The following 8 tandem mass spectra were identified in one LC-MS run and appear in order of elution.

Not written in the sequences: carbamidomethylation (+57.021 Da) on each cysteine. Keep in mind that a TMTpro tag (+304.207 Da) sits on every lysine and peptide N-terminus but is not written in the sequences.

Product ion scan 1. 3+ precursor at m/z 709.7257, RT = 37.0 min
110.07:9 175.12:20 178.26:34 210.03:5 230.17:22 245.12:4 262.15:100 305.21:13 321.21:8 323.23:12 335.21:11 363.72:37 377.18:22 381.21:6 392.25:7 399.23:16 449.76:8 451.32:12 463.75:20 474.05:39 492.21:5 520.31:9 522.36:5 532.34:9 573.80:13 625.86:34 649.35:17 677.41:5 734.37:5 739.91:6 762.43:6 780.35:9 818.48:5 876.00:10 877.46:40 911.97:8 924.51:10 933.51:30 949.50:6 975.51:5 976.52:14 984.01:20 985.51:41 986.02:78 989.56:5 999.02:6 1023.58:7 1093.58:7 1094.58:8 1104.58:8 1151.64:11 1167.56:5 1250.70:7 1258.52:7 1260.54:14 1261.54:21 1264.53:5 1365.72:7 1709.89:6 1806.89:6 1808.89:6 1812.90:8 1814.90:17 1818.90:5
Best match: SQELDVQVKDDSR
Est. probability: 0.99
PTMs: only the fixed ones; Calculated monoisotopic mass: 2126.1465 Da; Protein: Extended synaptotagmin-1 (Esyt1, Q3U7R1)
Peaks accounted for: 262.15: y2; 877.46: b5; 625.86: y8^2; 933.51: b11^2; 377.18: y3; 175.12: y1; 649.35: b3; 305.21: intact tag; 1151.64: y7; 924.51: y5; 876.00: b10^2; 520.31: b2; 1104.58: b7; 1250.70: y8; 1023.58: y6; 1365.72: y9; 392.25: b1; 739.91: y10^2; 762.43: b4; 818.48: b9^2; 492.21: y4; 245.12: y2-NH3

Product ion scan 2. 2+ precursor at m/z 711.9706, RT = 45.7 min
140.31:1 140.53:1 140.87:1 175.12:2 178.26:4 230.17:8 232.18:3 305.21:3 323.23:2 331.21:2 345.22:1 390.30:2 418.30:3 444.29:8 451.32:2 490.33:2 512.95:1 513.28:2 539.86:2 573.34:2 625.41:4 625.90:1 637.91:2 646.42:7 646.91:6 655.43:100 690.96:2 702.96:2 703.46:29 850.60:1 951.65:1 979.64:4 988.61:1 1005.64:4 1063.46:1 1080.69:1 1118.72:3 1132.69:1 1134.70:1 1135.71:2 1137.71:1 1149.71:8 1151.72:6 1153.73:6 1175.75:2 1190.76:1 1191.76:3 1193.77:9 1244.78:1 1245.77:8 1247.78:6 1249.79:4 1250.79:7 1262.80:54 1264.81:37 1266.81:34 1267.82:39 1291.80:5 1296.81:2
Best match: LKEVGRI
Est. probability: 0.99
PTMs: only the fixed ones; Calculated monoisotopic mass: 1421.9215 Da; Protein: Electron transfer flavoprotein subunit beta (Etfb, Q9DCW4)
Peaks accounted for: 703.46: p-NH3^2; 444.29: y4; 646.42: b6^2; 979.64: b3; 1005.64: y6; 305.21: intact tag; 418.30: b1; 702.96: p-H2O^2; 637.91: b6-NH3^2; 573.34: y5; 539.86: b4^2; 390.30: a1; 850.60: b2; 345.22: y3; 988.61: y6-NH3; 951.65: a3

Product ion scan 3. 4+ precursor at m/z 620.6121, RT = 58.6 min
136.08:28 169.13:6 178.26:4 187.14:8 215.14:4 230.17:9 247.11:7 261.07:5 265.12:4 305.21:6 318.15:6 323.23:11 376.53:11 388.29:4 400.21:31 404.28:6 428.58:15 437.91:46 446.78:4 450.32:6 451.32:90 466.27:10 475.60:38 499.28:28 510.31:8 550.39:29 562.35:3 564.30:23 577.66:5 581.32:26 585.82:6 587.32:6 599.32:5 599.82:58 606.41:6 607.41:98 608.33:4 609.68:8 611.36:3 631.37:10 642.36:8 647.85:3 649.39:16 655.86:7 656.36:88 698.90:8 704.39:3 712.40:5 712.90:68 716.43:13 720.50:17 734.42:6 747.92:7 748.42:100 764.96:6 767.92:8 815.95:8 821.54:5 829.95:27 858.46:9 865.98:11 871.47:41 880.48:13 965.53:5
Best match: NGQTREHALLAYTLGVK
Est. probability: 0.99
PTMs: only the fixed ones; Calculated monoisotopic mass: 2478.4204 Da
Peaks accounted for: 748.42: b11^2; 607.41: y3; 451.32: y1; 656.36: b9^2; 712.90: b10^2; 599.82: b8^2; 437.91: b9^3; 871.47: b13-H2O^2; 475.60: b10^3; 400.21: b8^3; 550.39: y2; 499.28: b11^3; 136.08: immonium Y; 829.95: b12^2; 564.30: b7^2; 720.50: y4; 880.48: b13^2; 376.53: b7^3; 187.14: internal TL-CO; 247.11: internal YT-H2O; 587.32: b13^3; 305.21: intact tag; 821.54: y5; 965.53: b15^2; 265.12: internal YT; 215.14: internal TL; 647.85: b9-NH3^2; 704.39: b10-NH3^2

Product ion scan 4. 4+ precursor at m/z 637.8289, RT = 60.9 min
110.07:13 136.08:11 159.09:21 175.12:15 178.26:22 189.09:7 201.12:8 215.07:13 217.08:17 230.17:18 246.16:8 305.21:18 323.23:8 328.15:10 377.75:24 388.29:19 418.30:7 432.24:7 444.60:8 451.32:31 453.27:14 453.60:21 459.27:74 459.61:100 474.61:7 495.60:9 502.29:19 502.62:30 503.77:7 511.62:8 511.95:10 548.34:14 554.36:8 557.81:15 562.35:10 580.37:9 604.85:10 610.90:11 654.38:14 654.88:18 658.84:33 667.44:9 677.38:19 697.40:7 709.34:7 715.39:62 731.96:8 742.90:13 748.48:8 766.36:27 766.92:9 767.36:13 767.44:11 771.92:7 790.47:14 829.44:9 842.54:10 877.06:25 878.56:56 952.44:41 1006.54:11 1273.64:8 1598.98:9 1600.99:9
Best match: SYQLRPGTM[Oxidation]IEWGNYWAR
Est. probability: 0.90
PTMs: oxidation on M9; Calculated monoisotopic mass: 2547.2654 Da; Protein: Protein NipSnap homolog 2 (Nipsnap2, O55126)
Peaks accounted for: 952.44: y7; 766.36: y6; 159.09: immonium W; 305.21: intact tag; 175.12: y1; 136.08: immonium Y; 246.16: y2; 432.24: y3; 709.34: y5

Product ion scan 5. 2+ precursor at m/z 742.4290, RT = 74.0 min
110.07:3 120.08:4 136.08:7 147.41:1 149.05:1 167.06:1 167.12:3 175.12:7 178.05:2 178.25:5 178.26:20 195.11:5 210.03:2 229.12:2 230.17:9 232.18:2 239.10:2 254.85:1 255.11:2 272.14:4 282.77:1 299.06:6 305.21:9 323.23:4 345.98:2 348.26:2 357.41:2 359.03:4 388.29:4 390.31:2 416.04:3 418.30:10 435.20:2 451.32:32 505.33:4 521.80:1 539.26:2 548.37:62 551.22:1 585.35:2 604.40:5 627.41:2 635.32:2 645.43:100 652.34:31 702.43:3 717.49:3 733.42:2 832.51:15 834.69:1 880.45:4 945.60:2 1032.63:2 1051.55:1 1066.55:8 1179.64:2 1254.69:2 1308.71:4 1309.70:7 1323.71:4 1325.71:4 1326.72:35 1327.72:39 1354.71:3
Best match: LSVLDLSYNR
Est. probability: 0.99
PTMs: only the fixed ones; Calculated monoisotopic mass: 1482.8367 Da; Protein: Monocyte differentiation antigen CD14 (Cd14, P10810)
Peaks accounted for: 652.34: y5; 832.51: b5; 418.30: b1; 305.21: intact tag; 1066.55: y9; 175.12: y1; 136.08: immonium Y; 604.40: b3; 505.33: b2; 272.14: y2-NH3; 880.45: y7; 717.49: b4; 390.31: a1; 635.32: y5-NH3; 945.60: b6; 1032.63: b7; 733.42: p-H2O^2; 539.26: y4; 435.20: y3-NH3

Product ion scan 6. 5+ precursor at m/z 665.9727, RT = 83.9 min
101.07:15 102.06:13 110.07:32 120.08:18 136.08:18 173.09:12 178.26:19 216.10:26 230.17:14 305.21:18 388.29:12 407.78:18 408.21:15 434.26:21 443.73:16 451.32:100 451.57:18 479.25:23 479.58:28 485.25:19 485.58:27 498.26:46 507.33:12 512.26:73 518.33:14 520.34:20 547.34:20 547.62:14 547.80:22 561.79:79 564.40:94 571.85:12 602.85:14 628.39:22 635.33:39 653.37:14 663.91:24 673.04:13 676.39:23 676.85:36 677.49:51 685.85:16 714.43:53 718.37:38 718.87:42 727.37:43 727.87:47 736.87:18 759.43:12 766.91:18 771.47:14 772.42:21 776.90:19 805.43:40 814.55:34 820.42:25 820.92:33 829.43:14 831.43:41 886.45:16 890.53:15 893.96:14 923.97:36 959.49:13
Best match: AAAHCAHVFTTVSQITAIEAQHLLK
Est. probability: 0.99
PTMs: only the fixed ones; Calculated monoisotopic mass: 3324.8262 Da; Protein: Glycogen [starch] synthase, muscle (Gys1, Q9Z1E4)
Peaks accounted for: 451.32: y1; 564.40: y2; 561.79: b8^2; 512.26: b7^2; 714.43: y10^2; 677.49: y3; 727.87: b11-H2O^2 iso1; 727.37: b11-H2O^2; 635.33: b9^2; 676.85: b10-H2O^2; 814.55: y4; 820.92: b13-H2O^2 iso1; 110.07: immonium H; 216.10: internal SQ; 820.42: b13-H2O^2; 663.91: y9^2; 628.39: y8^2; 485.25: internal HVFT; 776.90: b12-H2O^2; 120.08: immonium F; 305.21: intact tag; 407.78: y4^2; 886.45: b6; 685.85: b10^2; 443.73: b6^2; 101.07: immonium Q; 408.21: b5^2; 829.43: b13^2; 518.33: b3; 102.06: immonium E; 507.33: y6^2; 173.09: internal TA; 571.85: y7^2

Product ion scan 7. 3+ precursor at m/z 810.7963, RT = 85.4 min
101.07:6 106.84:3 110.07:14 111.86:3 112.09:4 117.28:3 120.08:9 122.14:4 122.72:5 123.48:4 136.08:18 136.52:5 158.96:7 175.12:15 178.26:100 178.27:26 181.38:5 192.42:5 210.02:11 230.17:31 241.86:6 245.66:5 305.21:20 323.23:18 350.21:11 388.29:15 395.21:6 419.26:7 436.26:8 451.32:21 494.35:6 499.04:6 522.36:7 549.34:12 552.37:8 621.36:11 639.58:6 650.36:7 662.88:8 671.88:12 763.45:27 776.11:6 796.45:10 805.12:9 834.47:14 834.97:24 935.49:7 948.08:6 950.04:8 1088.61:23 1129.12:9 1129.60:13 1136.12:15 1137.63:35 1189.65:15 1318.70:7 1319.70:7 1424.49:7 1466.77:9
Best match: NNKFETPLDLAALYGR
Est. probability: 0.99
PTMs: only the fixed ones; Calculated monoisotopic mass: 2429.3564 Da
Peaks accounted for: 763.45: y7; 834.97: b9^2 iso1; 1088.61: y10; 305.21: intact tag; 136.08: immonium Y; 1189.65: y11; 175.12: y1; 834.47: b9^2; 671.88: b6^2; 621.36: b5^2; 120.08: immonium F; 805.12: p-NH3^3; 662.88: b6-H2O^2; 1319.70: y12 iso1; 1318.70: y12; 419.26: b1; 650.36: y6; 395.21: y3; 112.09: immonium R-NH3

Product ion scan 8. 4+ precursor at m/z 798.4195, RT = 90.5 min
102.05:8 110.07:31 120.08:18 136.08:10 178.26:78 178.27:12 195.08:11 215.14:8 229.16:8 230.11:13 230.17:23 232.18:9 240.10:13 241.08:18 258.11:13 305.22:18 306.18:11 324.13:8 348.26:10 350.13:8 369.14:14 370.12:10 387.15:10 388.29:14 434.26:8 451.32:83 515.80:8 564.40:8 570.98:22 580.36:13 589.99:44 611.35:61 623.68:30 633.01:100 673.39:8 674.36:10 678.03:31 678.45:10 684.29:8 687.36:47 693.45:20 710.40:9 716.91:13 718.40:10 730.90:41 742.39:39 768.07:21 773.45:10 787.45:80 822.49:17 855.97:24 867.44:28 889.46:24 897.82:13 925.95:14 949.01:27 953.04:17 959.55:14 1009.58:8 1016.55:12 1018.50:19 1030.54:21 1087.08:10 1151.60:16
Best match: WNFDNRPLILHGEYIEFMCK
Est. probability: 0.99
PTMs: only the fixed ones; Calculated monoisotopic mass: 3189.6389 Da; Protein: Coagulation factor XIII B chain (F13b, Q07968)
Peaks accounted for: 633.01: b13^3; 451.32: y1; 787.45: b10^2; 611.35: y2; 687.36: b14^3; 589.99: b12^3; 730.90: b9^2; 742.39: y3; 110.07: immonium H; 867.44: b4; 949.01: b13^2; 889.46: y4; 855.97: b11^2; 570.98: b11^3; 768.07: b16^3; 1030.54: b14^2; 1018.50: y5; 120.08: immonium F; 305.22: intact tag; 1151.60: b16^2; 306.18: y2^2; 136.08: immonium Y; 1087.08: b15^2; 674.36: b8^2; 102.05: immonium E; 324.13: internal HGE; 350.13: internal GEY

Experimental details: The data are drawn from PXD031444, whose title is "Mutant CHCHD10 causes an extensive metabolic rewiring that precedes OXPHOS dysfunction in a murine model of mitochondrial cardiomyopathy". The sample was taken from Mus musculus. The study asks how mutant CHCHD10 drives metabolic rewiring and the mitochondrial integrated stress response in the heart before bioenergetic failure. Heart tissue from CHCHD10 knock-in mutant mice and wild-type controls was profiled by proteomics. Sample conditions: material: heart. Enzyme used for proteolysis: trypsin. Data were collected with HCD fragmentation on Orbitrap Fusion Lumos.